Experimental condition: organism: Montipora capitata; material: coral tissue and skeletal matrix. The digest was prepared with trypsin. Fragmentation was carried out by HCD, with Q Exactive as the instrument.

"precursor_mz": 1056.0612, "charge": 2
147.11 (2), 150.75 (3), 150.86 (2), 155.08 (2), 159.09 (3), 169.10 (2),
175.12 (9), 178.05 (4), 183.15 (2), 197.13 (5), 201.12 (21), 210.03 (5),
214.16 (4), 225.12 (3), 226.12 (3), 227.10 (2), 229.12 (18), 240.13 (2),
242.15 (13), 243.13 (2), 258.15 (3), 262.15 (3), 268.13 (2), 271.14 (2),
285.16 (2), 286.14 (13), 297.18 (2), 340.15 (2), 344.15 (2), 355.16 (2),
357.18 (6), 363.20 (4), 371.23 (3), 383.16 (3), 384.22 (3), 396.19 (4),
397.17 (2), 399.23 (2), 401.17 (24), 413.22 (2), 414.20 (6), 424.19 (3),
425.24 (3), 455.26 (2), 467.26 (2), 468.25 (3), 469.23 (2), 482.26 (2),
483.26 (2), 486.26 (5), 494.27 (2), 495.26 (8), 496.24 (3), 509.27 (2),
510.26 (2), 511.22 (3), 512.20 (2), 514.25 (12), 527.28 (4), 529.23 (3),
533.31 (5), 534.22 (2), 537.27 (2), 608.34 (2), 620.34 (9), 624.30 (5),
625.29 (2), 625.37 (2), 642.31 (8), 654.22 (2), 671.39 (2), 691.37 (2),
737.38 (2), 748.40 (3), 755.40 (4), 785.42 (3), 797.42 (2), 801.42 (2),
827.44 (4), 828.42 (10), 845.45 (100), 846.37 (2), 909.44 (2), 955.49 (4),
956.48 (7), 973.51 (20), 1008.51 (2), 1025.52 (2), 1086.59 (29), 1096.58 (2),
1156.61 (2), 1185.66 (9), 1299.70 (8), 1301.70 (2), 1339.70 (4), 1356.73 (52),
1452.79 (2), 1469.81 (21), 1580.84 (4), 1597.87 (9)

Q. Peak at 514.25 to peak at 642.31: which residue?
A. It works out to 128.06, which fits glutamine (Q) (residue mass 128.06).

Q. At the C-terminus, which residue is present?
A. R (arginine).

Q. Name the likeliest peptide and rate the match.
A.
#1 DIGDIQIGNVLQPGASGLTSR - 0.99

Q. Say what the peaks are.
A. internal PG (155.08), y1 (175.12), a2 (201.12), internal IQ-CO (214.16), internal QP (226.12), b2 (229.12), internal IQ (242.15), a3 (258.15), y2 (262.15), b3-H2O (268.13), internal GNV (271.14), internal IGN (285.16), b3 (286.14), internal DIQ (357.18), y3 (363.20), b4-H2O (383.16), internal IGNV (384.22), internal IGDI (399.23), b4 (401.17), internal QIGN (413.22), internal GDIQ (414.20), internal NVLQ (455.26), internal PGASGL (483.26), a5 (486.26), b5-H2O (496.24), b5 (514.25), y5 (533.31), y6 (620.34), b6-H2O (624.30), b6-NH3 (625.29), b6 (642.31), y7 (691.37), b7-H2O (737.38), y8 (748.40), b7 (755.40), y9-H2O (827.44), y9-NH3 (828.42), y9 (845.45), b9-NH3 (909.44), y10-H2O (955.49), y10-NH3 (956.48), y10 (973.51), b10-NH3 (1008.51), b10 (1025.52), y11 (1086.59), y12 (1185.66), y13 (1299.70), y14-NH3 (1339.70), y14 (1356.73), y15-NH3 (1452.79), y15 (1469.81), y16-NH3 (1580.84), y16 (1597.87)

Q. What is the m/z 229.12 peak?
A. Assignment for m/z 229.12: b2, i.e. the first 2 residues (DI), charge 1+.

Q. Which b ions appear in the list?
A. b2, b3, b4, b5, b6, b7 and b10.

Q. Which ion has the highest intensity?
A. For m/z 845.45, the assignment is y9: the last 9 residues (PGASGLTSR), charge 1+.

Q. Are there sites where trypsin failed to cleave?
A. No missed cleavages.